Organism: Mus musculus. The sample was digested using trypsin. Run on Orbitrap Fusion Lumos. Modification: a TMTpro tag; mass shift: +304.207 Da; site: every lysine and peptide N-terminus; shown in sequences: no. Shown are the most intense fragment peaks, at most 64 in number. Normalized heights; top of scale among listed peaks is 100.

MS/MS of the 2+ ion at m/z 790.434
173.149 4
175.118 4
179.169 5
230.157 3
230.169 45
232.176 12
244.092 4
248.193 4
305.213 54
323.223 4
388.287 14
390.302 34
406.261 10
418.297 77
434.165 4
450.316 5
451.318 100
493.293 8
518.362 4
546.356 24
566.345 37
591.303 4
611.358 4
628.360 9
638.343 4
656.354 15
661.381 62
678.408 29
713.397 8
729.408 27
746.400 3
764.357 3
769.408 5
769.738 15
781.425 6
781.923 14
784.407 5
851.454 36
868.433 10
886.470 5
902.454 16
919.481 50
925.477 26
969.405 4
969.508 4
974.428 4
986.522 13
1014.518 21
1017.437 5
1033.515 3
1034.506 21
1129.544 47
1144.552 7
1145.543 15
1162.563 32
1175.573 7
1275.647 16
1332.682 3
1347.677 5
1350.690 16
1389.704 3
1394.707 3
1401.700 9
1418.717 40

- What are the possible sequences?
  IQDW(kyn)YDK, probability 90%

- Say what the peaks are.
  244.09 (internal-QD), 305.21 (intact tag), 390.30 (a1), 418.30 (b1), 434.17 (internal-QDW(kyn)), 451.32 (y1), 518.36 (a2), 546.36 (b2), 566.35 (y2), 661.38 (b3), 729.41 (y3), 781.43 (p-18^2), 781.92 (p-17^2), 851.45 (b4), 902.45 (y4-17), 919.48 (y4), 986.52 (a5), 1014.52 (b5), 1034.51 (y5), 1129.54 (b6), 1144.55 (y6-18), 1145.54 (y6-17), 1162.56 (y6)